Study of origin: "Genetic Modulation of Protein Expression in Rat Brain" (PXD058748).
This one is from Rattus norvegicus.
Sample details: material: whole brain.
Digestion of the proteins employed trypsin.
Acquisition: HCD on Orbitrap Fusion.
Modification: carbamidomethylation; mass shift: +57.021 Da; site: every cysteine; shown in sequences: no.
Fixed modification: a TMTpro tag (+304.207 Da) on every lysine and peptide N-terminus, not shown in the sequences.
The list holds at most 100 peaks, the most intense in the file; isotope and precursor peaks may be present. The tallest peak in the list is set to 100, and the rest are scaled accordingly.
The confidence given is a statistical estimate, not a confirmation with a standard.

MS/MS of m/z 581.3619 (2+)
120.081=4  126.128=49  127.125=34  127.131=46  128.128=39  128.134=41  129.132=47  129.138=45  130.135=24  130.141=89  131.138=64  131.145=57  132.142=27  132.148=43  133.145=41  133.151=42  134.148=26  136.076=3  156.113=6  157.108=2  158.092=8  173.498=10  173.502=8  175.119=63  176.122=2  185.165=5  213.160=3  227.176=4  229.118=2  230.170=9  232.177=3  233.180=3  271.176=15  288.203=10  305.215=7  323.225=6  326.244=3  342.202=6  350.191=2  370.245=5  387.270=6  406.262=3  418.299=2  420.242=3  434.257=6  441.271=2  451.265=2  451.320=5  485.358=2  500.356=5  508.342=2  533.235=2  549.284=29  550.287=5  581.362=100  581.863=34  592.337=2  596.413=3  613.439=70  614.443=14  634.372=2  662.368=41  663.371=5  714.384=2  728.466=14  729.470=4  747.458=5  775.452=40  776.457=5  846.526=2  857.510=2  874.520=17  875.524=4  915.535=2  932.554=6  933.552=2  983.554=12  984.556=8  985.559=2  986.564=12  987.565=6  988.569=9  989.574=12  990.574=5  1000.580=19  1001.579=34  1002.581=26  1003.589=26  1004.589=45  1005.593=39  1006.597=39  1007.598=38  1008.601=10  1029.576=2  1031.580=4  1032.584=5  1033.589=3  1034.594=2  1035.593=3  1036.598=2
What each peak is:
126.128  tag reporter
127.125  tag reporter
127.131  tag reporter
128.128  tag reporter
128.134  tag reporter
129.132  tag reporter
129.138  tag reporter
130.135  tag reporter
130.141  tag reporter
131.138  tag reporter
131.145  tag reporter
132.142  tag reporter
132.148  tag reporter
133.145  tag reporter
133.151  tag reporter
134.148  tag reporter
157.108  y1-H2O
158.092  y1-NH3
175.119  y1
176.122  y1 M+1
185.165  internal LV-CO
213.160  internal LV
227.176  internal LL
229.118  internal DL
271.176  y2-NH3
288.203  y2
305.215  intact tag
326.244  internal LLV
342.202  internal DLL
370.245  y3-NH3
387.270  y3
406.262  a1
434.257  b1
441.271  internal DLLV
500.356  y4
549.284  b2
550.287  b2 M+1
581.362  parent^2
581.863  parent^2 M+1
596.413  y5-NH3
613.439  y5
614.443  y5 M+1
634.372  a3
662.368  b3
663.371  b3 M+1
728.466  y6
729.470  y6 M+1
747.458  a4
775.452  b4
776.457  b4 M+1
846.526  a5
874.520  b5
875.524  b5 M+1
Putative peptide: EDLLVLR
Confidence: confident, 99%
Elemental formula: C46[13C]7H93N11[15N]2O15; Monoisotopic mass: 1160.7090 Da; Precursor mass error: +0.2 ppm; Explained intensity: 74%; Backbone bonds with an ion: 6 of 6; Protein: Cohesin subunit SA (Stag1, A0A8I6ADB5); Residues: 761-767; Species: Rattus norvegicus; Measured neutral mass: 1160.709 Da; Residues whose order the peaks leave open: none